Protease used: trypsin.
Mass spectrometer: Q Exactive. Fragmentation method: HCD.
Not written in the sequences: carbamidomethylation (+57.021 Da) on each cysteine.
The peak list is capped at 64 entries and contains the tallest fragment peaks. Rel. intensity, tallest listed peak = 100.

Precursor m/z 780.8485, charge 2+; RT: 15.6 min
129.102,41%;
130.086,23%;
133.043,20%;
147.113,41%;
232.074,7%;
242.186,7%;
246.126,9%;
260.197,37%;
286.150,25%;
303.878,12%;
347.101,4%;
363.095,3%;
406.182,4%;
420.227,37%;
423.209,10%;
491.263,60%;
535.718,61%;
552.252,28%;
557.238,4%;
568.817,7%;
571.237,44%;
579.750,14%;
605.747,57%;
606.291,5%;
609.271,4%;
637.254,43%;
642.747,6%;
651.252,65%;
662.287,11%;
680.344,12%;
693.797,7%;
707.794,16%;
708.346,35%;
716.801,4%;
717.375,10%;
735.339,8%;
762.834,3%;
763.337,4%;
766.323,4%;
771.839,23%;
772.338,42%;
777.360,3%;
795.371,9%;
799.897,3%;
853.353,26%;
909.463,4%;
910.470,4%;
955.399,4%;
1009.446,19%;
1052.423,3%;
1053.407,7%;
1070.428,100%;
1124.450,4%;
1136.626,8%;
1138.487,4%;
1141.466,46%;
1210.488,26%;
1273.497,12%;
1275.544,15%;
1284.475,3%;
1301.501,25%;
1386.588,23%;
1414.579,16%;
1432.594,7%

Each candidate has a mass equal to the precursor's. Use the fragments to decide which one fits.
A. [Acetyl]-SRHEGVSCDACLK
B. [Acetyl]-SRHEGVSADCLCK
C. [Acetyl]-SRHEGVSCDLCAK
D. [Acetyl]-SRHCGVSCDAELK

Chosen: A ([Acetyl]-SRHEGVSCDACLK).

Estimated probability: 0.99
Labelled peaks: 129.102 is y1-H2O, 130.086 is y1-NH3, 133.043 is immonium C(cam), 147.113 is y1, 232.074 is AC internal, 242.186 is y2-H2O, 260.197 is y2, 286.150 is b2, 347.101 is CDA internal, 363.095 is SCD internal, 406.182 is b3-NH3, 420.227 is y3, 423.209 is b3, 491.263 is y4, 535.718 is b9++, 552.252 is b4, 571.237 is b10++, 606.291 is y5, 609.271 is b5, 651.252 is b11++, 680.344 is a6, 707.794 is b12++, 708.346 is b6, 766.323 is y6, 771.839 is precursor-H2O++, 772.338 is precursor-NH3++, 777.360 is b7-H2O, 795.371 is b7, 853.353 is y7, 955.399 is b8, 1009.446 is y9, 1052.423 is b9-H2O, 1053.407 is b9-NH3, 1070.428 is b9, 1124.450 is b10-NH3, 1138.487 is y10, 1141.466 is b10, 1273.497 is a11, 1275.544 is y11, 1284.475 is b11-NH3, 1301.501 is b11, 1386.588 is a12, 1414.579 is b12